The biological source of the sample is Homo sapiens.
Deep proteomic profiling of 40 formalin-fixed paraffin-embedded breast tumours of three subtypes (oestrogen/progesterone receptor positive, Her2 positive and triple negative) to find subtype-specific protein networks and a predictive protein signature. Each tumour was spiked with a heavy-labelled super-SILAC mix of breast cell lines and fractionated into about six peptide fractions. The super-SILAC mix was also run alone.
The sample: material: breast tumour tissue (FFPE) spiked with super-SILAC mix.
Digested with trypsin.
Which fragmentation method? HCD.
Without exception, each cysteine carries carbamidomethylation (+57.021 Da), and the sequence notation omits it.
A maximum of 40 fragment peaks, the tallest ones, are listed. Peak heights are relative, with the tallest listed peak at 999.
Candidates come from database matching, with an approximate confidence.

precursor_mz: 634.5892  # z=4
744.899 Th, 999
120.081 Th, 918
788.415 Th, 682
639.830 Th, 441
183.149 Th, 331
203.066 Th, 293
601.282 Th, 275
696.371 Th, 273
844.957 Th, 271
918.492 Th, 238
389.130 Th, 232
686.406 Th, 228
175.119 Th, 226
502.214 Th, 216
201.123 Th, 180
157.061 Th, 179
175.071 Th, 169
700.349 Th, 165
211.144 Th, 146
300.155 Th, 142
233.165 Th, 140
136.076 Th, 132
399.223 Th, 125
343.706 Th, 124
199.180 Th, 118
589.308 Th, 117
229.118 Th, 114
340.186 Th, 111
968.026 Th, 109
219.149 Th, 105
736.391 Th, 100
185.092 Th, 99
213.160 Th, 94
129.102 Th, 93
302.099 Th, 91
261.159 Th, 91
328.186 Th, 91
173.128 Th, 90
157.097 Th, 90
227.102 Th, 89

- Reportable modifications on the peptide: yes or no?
  No, none.

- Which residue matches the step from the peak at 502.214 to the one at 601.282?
  Difference 99.068, in line with valine (V) (residue mass 99.068).

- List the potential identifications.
  SDADLVVFLSPLTTFQDQLNRR
ID confidence: confident, 99%

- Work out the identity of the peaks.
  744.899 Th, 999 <y12++>
120.081 Th, 918 <imm F>
788.415 Th, 682 <y13++>
639.830 Th, 441 <y10++>
183.149 Th, 331 <PL-CO internal>
203.066 Th, 293 <b2+>
601.282 Th, 275 <b6+>
696.371 Th, 273 <y11++>
844.957 Th, 271 <y14++>
918.492 Th, 238 <y15++>
389.130 Th, 232 <b4+>
686.406 Th, 228 <y5+>
175.119 Th, 226 <y1+>
502.214 Th, 216 <b5+>
201.123 Th, 180 <LS internal>
157.061 Th, 179 <n/a>
175.071 Th, 169 <a2+>
700.349 Th, 165 <b7+>
211.144 Th, 146 <PL internal>
300.155 Th, 142 <ADL internal>
233.165 Th, 140 <FL-CO internal>
136.076 Th, 132 <n/a>
399.223 Th, 125 <ADLV internal>
343.706 Th, 124 <y5++>
199.180 Th, 118 <n/a>
589.308 Th, 117 <y9++>
229.118 Th, 114 <DL internal>
340.186 Th, 111 <n/a>
968.026 Th, 109 <y16++>
219.149 Th, 105 <n/a>
736.391 Th, 100 <y12-NH3++>
185.092 Th, 99 <SP internal>
213.160 Th, 94 <LV internal>
129.102 Th, 93 <n/a>
302.099 Th, 91 <DAD internal>
261.159 Th, 91 <FL internal>
328.186 Th, 91 <DLV internal>
173.128 Th, 90 <LS-CO internal>
157.097 Th, 90 <SP-CO internal>
227.102 Th, 89 <n/a>

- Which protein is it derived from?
  2'-5'-oligoadenylate synthase 1 (OAS1, P00973), residues 74 to 95.

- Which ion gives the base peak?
  m/z 744.899 is assigned as y12++, that is, the last 12 residues (PLTTFQDQLNRR), charge 2+.

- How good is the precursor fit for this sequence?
  Using the theoretical m/z of 634.5855, one obtains an error of +5.8 ppm.